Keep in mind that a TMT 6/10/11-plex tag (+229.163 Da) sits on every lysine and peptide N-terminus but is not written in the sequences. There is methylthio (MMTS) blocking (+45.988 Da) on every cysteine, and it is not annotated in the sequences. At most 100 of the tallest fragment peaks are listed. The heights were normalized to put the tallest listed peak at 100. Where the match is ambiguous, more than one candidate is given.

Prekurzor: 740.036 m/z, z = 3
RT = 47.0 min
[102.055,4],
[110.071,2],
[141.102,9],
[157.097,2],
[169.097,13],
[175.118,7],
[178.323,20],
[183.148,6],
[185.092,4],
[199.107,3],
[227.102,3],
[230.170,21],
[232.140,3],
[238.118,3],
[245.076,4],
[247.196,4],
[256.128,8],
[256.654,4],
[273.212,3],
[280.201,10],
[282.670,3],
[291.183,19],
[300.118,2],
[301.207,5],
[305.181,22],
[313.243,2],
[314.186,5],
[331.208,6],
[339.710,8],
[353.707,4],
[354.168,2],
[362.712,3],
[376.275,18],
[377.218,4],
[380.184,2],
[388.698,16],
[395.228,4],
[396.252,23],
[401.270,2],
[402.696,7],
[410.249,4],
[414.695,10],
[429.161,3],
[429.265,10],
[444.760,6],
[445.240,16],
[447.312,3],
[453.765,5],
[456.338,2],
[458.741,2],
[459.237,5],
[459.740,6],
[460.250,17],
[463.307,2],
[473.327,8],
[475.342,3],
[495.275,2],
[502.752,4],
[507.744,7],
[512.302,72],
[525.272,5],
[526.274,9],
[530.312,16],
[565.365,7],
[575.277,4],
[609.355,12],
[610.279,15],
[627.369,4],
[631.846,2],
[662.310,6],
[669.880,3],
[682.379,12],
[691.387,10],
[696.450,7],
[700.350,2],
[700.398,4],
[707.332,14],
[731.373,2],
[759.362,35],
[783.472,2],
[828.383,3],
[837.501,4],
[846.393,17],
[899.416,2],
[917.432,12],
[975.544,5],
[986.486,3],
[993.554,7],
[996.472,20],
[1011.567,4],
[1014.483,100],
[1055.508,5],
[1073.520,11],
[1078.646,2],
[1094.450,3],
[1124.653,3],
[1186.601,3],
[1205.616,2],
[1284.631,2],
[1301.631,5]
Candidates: {"AQT[Phospho]PPISSLPASPSDEVGR": "very high, 99%"}
PTMs: phosphorylation on T3; Theoretical neutral mass: 2217.0881 Da; Bond coverage: 15 of 18; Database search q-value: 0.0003; Protein's organism: Mus musculus; Stretches of unproven order: P5-I6, S7-L9
Assignments: y10 at 1014.483; b3-H3PO4 at 512.302; y7 at 759.362; tag ion at 230.170; y10-H2O at 996.472; y4 at 460.250; y8 at 846.393; b3 at 610.279; b4 at 707.332; int(PA) at 169.097; b4-H3PO4 at 609.355; y9 at 917.432; b8-H2O at 1073.520; y8-H2O^2 at 414.695; b2 at 429.265; int(PA-CO) at 141.102; int(PAS) at 256.128; y1 at 175.118; y10^2 at 507.744; b8-H3PO4 at 993.554; y3 at 331.208; y6 at 662.310; y13 at 1301.631; b1 at 301.207; int(DE) at 245.076; int(SP) at 185.092; imm. E at 102.055; y5 at 575.277; int(PPIS) at 395.228; a1 at 273.212; int(PAS-H2O) at 238.118; y8-H2O at 828.383; b7-H2O at 986.486; int(PSDE) at 429.161; b9-H2O at 1186.601; y2 at 232.140; int(PSD) at 300.118; a2 at 401.270; y9-H2O at 899.416; y7^2 at 380.184; int(VG) at 157.097; b10-NH3 at 1284.631

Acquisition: Sample source (organism): Mus musculus. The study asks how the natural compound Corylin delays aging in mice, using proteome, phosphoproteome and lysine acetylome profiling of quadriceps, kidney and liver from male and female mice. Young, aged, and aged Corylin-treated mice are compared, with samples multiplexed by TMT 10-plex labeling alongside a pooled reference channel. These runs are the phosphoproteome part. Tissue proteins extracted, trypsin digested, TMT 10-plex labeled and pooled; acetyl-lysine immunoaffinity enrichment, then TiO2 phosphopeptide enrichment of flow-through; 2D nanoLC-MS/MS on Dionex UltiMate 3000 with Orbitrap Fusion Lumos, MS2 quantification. The sample: strain: C57BL/6J; material: quadriceps muscle; extract: TiO2 phosphopeptide enrichment (acetyl-lysine flow-through); sex: female; mixed groups: young, aged, aged + Corylin, pooled reference. The digest was prepared with trypsin. Spectrometer: Orbitrap Fusion Lumos.